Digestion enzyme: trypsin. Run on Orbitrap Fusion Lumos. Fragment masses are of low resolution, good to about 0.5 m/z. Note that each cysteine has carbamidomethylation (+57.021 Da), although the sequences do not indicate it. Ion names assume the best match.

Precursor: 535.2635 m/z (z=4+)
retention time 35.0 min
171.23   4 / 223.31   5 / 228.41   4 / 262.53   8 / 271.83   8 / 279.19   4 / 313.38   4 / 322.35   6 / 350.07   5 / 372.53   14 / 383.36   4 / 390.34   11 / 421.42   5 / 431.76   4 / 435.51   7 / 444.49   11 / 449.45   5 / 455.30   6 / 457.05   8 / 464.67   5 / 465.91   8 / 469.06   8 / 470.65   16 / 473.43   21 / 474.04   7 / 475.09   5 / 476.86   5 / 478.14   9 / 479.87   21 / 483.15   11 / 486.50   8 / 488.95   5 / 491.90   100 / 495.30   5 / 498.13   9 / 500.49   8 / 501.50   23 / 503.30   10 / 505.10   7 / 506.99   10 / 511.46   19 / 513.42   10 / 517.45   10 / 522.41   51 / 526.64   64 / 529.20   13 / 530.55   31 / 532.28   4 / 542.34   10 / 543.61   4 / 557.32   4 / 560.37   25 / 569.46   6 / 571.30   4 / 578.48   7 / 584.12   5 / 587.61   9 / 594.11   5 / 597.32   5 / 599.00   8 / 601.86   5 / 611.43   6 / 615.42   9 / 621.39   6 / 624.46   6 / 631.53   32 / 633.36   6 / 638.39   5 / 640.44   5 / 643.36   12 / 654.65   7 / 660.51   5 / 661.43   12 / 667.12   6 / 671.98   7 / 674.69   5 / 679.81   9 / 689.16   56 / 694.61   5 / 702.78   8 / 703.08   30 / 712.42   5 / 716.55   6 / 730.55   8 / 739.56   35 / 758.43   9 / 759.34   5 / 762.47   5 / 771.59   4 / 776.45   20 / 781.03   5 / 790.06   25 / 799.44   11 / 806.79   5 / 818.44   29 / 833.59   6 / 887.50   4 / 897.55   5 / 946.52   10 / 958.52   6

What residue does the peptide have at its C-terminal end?
Arginine (R).

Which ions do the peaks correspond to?
y3 at 390.34, b4-H2O at 455.30, b4 at 473.43, b9²⁺ at 483.15, y4 at 503.30, y9²⁺ at 530.55, b5-H2O or y5-H2O at 542.34, y5 or b5 at 560.37, y11²⁺ at 631.53, b6-H2O at 643.36, b6 at 661.43, y12²⁺ at 689.16, y13²⁺ at 739.56, b7 at 762.47, b14²⁺ or y14²⁺ at 790.06, y7 at 818.44, y15²⁺ at 833.59, y8 or b9-H2O at 946.52

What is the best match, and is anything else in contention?
RSQTSTTDSDLKEEGIQSR
Chance of being right: 0.99
Other contenders: -

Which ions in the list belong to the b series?
b4, b6, b7 and b9.

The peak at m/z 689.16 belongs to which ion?
m/z 689.16 = y12²⁺; the last 12 residues (DSDLKEEGIQSR), charge 2+.

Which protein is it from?
MAP/microtubule affinity-regulating kinase 3 (MARK3, A0A6J0UV88), residues 450 to 468.

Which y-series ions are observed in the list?
y3, y4, y7, y9, y11, y12, y13 and y15.